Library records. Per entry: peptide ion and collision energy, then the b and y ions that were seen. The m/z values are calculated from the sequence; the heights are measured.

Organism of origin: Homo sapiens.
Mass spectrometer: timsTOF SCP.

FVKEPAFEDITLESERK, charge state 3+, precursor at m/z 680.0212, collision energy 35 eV
375.239	879	b3
432.257	352	y3
504.282	144	b4
519.289	488	y4
545.791	823	y9(2+)
601.334	536	b5
639.324	663	b11(2+)
648.331	623	y5
672.372	448	b6
761.415	559	y6
767.891	799	y13(2+)
819.440	431	b7
832.412	687	y14(2+)
862.463	719	y7
896.460	791	y15(2+)
975.547	871	y8
1063.510	999	b9
1090.574	344	y9
1176.594	168	b10
1219.616	328	y10

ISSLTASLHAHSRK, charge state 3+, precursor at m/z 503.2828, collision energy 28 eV
527.305	321	y4
554.305	999	y10(2+)
598.342	820	y5
654.363	636	y12(2+)
697.879	696	y13(2+)
735.401	238	y6
935.517	690	y8
1006.554	262	y9

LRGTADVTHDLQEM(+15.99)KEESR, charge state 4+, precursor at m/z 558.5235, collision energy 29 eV
391.194	473	y3
398.187	541	y6(2+)
428.262	479	b4
462.708	116	y7(2+)
476.254	710	b9(2+)
520.236	400	y4
533.767	342	b10(2+)
583.280	683	y9(2+)
590.309	463	b11(2+)
614.326	999	b6
640.793	962	y10(2+)
648.331	568	y5
654.339	673	b12(2+)
709.322	531	y11(2+)
713.394	394	b7
718.860	463	b13(2+)
759.846	479	y12(2+)
792.378	526	b14(2+)
814.442	494	b8
1059.498	110	y18(2+)

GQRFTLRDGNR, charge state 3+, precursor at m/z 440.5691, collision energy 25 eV
342.188	540	b3
346.183	400	y3
416.225	903	y7(2+)
461.210	696	y4
489.759	999	y8(2+)
573.294	488	b10(2+)
590.305	614	b5
703.389	481	b6

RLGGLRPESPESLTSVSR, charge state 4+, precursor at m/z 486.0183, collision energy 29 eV
262.151	446	y2
327.214	566	b3
361.219	530	y3
375.740	220	b7(2+)
384.235	188	b4
440.262	394	b8(2+)
448.251	520	y4
483.778	546	b9(2+)
488.259	394	y9(2+)
497.319	188	b5
532.304	255	b10(2+)
549.299	999	y5
596.825	821	b11(2+)
640.341	805	b12(2+)
653.421	359	b6
662.383	175	y6
696.883	327	b13(2+)
722.873	310	y13(2+)
747.407	330	b14(2+)
749.415	149	y7
779.415	320	y14(2+)

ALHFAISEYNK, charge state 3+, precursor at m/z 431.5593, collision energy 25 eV
261.156	618	y2
322.187	863	b3
424.219	881	y3
469.256	999	b4
540.293	772	b5
640.294	536	y5
653.377	527	b6
740.409	554	b7
753.378	745	y6

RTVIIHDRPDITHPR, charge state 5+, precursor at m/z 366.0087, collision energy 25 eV
258.156	962	b2
272.172	527	y2
357.224	343	b3
418.225	999	y7(2+)
470.309	490	b4
510.278	656	y4
583.393	613	b5
602.333	466	b10(2+)
623.362	411	y5
738.389	582	y6
835.442	300	y7

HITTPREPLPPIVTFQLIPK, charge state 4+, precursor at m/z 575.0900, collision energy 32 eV
244.166	299	y2
357.250	224	y3
418.225	293	b7(2+)
466.751	365	b8(2+)
470.334	100	y4
523.293	999	b9(2+)
571.819	287	b10(2+)
598.392	212	y5
620.346	121	b11(2+)
626.887	436	y11(2+)
726.422	215	b13(2+)
745.461	155	y6
796.477	301	y14(2+)
846.508	256	y7
945.577	129	y8
1045.579	198	b9

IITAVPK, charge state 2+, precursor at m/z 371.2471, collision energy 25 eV
244.166	455	y2
343.234	827	y3
399.260	544	b4
414.271	333	y4
515.319	999	y5
628.403	649	y6

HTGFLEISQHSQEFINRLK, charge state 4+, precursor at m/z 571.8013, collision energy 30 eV
416.298	445	y3
443.204	460	b4
443.227	999	b8(2+)
530.341	486	y4
556.288	288	b5
575.786	476	b10(2+)
636.346	455	y10(2+)
643.425	502	y5
685.330	701	b6
700.376	675	y11(2+)
743.892	460	y12(2+)
747.852	978	b13(2+)
790.493	481	y6
798.414	282	b7
800.434	570	y13(2+)
864.955	722	y14(2+)
919.536	272	y7
921.497	377	y15(2+)
1047.595	559	y8